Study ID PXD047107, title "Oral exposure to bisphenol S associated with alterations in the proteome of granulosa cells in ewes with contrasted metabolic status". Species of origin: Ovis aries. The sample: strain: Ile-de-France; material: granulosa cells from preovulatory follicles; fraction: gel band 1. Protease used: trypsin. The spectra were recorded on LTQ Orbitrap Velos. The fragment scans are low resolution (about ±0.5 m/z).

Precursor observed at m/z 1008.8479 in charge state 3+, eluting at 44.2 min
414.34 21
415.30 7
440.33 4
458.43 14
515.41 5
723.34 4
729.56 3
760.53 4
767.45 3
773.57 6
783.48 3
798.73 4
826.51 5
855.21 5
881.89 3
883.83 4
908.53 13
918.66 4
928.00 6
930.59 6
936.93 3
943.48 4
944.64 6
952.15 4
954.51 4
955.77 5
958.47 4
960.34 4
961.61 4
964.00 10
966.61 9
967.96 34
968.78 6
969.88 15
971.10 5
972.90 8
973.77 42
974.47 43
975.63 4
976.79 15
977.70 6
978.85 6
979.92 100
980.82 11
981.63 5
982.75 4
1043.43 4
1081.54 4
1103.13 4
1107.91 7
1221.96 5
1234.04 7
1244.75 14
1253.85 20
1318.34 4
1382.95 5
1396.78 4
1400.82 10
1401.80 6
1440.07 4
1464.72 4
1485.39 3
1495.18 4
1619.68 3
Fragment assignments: no ion series assigned
What it could be: no peptide assigned
Measured neutral mass: 3023.522 Da